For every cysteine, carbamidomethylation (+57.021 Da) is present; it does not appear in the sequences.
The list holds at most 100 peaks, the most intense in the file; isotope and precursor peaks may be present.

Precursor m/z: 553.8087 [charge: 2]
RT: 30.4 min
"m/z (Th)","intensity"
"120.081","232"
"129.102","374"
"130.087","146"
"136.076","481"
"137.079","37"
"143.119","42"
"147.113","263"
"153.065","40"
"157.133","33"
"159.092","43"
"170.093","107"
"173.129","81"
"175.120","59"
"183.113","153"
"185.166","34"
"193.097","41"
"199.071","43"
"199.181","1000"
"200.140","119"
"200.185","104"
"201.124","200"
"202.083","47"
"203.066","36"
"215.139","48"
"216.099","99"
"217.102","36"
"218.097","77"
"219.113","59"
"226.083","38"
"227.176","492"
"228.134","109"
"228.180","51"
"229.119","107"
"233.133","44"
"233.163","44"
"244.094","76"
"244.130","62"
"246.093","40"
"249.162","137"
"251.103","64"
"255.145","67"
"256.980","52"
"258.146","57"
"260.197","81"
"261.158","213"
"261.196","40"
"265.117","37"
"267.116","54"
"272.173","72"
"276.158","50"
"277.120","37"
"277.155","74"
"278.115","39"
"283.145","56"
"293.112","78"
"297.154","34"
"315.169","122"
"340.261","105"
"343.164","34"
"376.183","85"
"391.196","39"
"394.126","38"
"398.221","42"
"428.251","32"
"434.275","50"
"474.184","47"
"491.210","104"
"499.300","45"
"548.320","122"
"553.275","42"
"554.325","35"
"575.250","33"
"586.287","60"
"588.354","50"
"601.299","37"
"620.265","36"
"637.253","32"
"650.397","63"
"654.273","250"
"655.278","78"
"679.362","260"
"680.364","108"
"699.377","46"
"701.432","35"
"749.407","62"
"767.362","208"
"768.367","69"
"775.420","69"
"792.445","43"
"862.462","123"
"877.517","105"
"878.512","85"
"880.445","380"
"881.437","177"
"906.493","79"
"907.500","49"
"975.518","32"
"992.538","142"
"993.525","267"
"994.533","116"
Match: LILLYDDNK
Confidence: 99%
Other contenders: none close
Modified residues: none
Molecular formula: C51H83N11O16
Matched intensity: 51%
Backbone bonds with an ion: 8 of 8
Order not shown by the fragments: none
Peaks accounted for: 129.102: y(1)-18 | 130.087: y(1)-17 | 136.076: imm(Y) | 137.079: imm(Y) iso1 | 147.113: y(1) | 199.181: a(2) | 200.185: a(2) iso1 | 227.176: b(2) | 228.180: b(2) iso1 | 244.130: y(2)-17 | 249.162: internal LY-28 | 261.158: y(2) | 277.155: internal LY | 340.261: b(3) | 376.183: y(3) | 394.126: internal YDD | 474.184: y(4)-17 | 491.210: y(4) | 637.253: y(5)-17 | 654.273: y(5) | 655.278: y(5) iso1 | 767.362: y(6) | 768.367: y(6) iso1 | 880.445: y(7) | 975.518: y(8)-18 | 993.525: y(8) | 994.533: y(8) iso1

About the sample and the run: The peptides come from proteins digested with trypsin. The spectra were recorded with HCD fragmentation.